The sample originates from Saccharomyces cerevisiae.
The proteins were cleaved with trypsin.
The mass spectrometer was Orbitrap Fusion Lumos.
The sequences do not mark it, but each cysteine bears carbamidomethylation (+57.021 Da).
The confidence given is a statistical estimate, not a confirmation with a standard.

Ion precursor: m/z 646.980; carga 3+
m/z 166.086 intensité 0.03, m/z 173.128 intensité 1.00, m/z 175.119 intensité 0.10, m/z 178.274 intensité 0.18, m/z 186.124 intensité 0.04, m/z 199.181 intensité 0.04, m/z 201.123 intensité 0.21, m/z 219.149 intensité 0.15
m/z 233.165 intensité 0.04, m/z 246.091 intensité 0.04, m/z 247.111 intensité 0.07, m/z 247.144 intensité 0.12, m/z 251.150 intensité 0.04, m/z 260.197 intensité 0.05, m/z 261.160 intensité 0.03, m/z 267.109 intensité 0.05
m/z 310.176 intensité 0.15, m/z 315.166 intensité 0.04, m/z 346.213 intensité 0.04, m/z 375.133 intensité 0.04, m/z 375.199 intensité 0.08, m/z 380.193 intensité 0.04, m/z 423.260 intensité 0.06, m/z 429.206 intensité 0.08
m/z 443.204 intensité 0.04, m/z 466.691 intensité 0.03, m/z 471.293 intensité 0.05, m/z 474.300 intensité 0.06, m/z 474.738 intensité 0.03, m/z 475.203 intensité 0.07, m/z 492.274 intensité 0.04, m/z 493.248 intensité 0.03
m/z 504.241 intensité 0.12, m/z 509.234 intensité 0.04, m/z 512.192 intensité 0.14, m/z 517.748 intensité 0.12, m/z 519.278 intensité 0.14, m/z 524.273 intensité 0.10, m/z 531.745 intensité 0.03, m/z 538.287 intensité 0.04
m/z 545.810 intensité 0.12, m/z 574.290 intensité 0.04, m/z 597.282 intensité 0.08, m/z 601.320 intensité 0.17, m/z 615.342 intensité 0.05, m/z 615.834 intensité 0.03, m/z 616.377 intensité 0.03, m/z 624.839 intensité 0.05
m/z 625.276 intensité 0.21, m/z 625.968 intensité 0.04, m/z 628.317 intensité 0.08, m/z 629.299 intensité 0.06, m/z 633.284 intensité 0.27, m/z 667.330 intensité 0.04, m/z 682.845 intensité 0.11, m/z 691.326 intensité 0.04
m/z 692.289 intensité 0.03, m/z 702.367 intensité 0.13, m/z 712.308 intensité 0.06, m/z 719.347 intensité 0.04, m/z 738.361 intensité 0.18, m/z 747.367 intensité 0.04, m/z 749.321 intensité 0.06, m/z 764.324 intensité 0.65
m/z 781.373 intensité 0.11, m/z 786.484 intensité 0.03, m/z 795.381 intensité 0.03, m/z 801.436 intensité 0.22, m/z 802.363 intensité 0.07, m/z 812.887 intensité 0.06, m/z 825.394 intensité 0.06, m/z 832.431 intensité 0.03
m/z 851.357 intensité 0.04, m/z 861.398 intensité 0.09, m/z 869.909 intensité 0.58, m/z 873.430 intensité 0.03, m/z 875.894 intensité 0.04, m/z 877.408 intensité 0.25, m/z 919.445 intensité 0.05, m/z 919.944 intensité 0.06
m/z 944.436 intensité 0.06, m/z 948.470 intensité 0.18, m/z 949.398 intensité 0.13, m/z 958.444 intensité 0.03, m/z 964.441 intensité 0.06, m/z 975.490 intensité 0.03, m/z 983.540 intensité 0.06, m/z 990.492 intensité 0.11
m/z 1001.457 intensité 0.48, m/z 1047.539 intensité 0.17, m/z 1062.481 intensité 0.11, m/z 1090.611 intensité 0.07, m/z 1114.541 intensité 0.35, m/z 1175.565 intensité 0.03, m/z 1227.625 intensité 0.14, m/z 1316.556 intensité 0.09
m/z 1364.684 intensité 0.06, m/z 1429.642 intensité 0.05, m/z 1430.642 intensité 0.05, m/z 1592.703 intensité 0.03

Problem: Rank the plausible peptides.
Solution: TVNMEHLIGYNEDIYK
Match confidence: confident

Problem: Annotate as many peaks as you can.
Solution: 173.128 a2, 201.123 b2, 310.176 y2, 315.166 b3, 375.133 int. NME, 380.193 int. EHL, 423.260 y3, 512.192 int. NMEH, 538.287 y4, 667.330 y5, 682.845 y11++, 712.308 b6, 738.361 y12-H2O++, 747.367 y12++, 781.373 y6, 812.887 y13++, 825.394 b7, 861.398 y14-NH3++, 869.909 y14++, 919.445 y15++, 919.944 y15++ isotope, 944.436 y7, 1001.457 y8, 1114.541 y9, 1227.625 y10, 1364.684 y11